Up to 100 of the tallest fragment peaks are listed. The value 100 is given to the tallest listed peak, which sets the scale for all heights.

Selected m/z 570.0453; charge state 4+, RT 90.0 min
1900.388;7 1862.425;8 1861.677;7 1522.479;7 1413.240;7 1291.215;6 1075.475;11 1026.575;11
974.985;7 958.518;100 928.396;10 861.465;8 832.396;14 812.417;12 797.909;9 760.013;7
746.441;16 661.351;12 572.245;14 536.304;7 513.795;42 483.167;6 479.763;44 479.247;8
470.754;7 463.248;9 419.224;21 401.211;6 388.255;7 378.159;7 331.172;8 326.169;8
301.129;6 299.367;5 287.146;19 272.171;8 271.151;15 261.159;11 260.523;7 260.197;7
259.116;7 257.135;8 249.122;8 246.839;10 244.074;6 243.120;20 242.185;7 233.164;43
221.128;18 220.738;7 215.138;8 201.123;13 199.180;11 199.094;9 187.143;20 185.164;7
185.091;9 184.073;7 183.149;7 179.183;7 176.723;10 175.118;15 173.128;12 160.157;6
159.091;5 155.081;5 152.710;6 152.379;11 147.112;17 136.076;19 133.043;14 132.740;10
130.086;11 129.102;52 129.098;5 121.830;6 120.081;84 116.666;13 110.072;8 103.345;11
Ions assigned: 147.112 is y(1), 260.197 is y(2), 388.255 is y(3), 746.441 is y(6), 861.465 is y(7), 958.518 is y(8), 479.763 is y(8)^2+, 536.304 is y(9)^2+, 261.159 is b(2), 832.396 is b(7), 129.102 is y(1)-H2O, 130.086 is y(1)-NH3, 242.185 is y(2)-H2O, 470.754 is y(8)-H2O^2+, 233.164 is a(2), 326.169 is internal LPD, 110.072 is immonium H, 120.081 is immonium F, 133.043 is immonium C(cam)
Best hit: LFTFHADIC[+57.0215]TLPDTEKQIK, probability 99%
Mods: carbamidomethylation on C9; Theoretical neutral mass: 2276.1511 Da; Precursor error: +0.4 ppm; Bonds covered: 9 of 18; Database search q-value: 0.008; Source protein: Albumin (ALB, P02769); Location: 529-547; Precursor neutral mass: 2276.152 Da; Order not fixed by the main ion series: L1-F2, T3-D7, I8-T10, T14-K16

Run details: Organism of origin: Stylophora pistillata. Recorded for this sample: material: skeleton (cleaned skeletal powder); treatment: BS3 cross-linking; extract: EDTA-soluble skeletal organic matrix. Protease for the digest: trypsin. Recorded on Q Exactive HF.